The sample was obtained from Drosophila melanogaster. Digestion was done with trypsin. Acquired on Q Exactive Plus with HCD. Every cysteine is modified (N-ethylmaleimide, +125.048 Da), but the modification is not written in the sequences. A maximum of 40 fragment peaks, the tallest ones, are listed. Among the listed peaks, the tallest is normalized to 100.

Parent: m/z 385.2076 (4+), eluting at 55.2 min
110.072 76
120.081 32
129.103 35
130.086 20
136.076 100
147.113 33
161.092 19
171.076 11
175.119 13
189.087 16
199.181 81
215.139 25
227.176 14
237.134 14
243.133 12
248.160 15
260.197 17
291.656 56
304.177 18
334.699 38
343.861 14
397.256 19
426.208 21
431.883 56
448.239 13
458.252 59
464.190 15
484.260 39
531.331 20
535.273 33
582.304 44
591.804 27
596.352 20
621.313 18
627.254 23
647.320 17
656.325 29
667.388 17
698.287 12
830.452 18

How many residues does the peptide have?
Residues: 13.

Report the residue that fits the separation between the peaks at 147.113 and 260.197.
Gap 113.084: leucine or isoleucine (L/I), residue mass 113.084.

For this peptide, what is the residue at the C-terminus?
Lysine, written K.

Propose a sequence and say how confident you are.
* LIESQHYAAQHIK: confident

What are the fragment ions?
imm. H: 110.072
y1-H2O: 129.103
y1-NH3: 130.086
imm. Y: 136.076
y1: 147.113
a2: 199.181
int(IE-CO): 215.139
b2: 227.176
int(IE): 243.133
y2: 260.197
y3: 397.256
y8²⁺: 484.260
y10²⁺: 591.804
y5: 596.352
y11-H2O²⁺: 647.320
y11²⁺: 656.325
y6: 667.388
y7: 830.452
Another precursor seems to contribute: RFPGYSAETK (3+, m/z 385.86): y2 248.160, b2 304.177, y4 448.239, b4 458.252, y5 535.273, b5 621.313